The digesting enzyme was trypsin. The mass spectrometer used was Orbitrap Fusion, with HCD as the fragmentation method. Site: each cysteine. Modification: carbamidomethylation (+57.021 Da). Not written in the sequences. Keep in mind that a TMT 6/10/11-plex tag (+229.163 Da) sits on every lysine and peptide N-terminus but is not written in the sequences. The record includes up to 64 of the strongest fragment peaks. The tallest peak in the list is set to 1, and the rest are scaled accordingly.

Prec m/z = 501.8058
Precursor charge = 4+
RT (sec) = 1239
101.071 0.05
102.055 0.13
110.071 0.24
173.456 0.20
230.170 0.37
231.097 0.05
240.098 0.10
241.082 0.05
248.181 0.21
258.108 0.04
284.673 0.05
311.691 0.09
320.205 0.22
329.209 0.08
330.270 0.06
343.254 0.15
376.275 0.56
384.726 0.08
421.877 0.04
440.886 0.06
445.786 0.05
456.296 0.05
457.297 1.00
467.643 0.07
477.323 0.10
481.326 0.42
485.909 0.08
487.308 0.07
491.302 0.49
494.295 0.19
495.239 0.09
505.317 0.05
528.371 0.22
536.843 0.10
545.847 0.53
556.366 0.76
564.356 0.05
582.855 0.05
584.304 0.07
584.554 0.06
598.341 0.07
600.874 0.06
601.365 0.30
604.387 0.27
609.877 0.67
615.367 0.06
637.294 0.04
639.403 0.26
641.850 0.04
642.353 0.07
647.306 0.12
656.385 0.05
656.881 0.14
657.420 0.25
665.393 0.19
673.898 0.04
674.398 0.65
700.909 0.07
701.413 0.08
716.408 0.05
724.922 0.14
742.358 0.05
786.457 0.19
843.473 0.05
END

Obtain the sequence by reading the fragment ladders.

The neutral mass is 2003.194 Da for the 4+ precursor at m/z 501.8058.

y fragments, read from the C-terminus, starting with one water and one proton (19.018):
y1 376.275: +357.257 = K(+229.16)
y2 491.302: +115.027 = D
y3 604.387: +113.085 = L/I
Gap from the last y ion to MH+: 1399.81 = an unread stretch

b series | from N-terminus | start H+ (1.007):
b1 343.254: +342.247 = L/I with the terminal +229.16
b2 457.297: +114.043 = N
b3 556.366: +99.069 = V
b4 657.420: +101.054 = T
b5 786.457: +129.037 = E

Across the two ladders, b 786.457 to the complement of y 604.387: 614.36 = an unread stretch

That gives LNVTE<614.36>LDK; these steps do not settle the rest. L stands for leucine or isoleucine, which have the same mass.

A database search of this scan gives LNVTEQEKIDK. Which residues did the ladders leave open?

614.36 Da is QEK(+229.16), whose residues add up to 614.359.
Peptide mass: 2003.187 Da (calculated).

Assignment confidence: confident, 99%
Labelled peaks: 101.071 (Q immonium); 102.055 (E immonium); 230.170 (tag ion); 231.097 (TE internal); 240.098 (EQ-H2O internal); 258.108 (EQ internal); 343.254 (b1+); 376.275 (y1+); 457.297 (b2+); 481.326 (y4++); 487.308 (EK internal); 491.302 (y2+); 528.371 (a3+); 536.843 (y5-H2O++); 545.847 (y5++); 556.366 (b3+); 600.874 (y6-H2O++); 601.365 (y6-NH3++); 604.387 (y3+); 609.877 (y6++); 615.367 (QEK internal); 639.403 (b4-H2O+); 657.420 (b4+); 665.393 (y7-H2O++); 674.398 (y7++); 700.909 (b8++); 701.413 (b8++ 13C); 716.408 (y8-NH3++); 724.922 (y8++); 786.457 (b5+)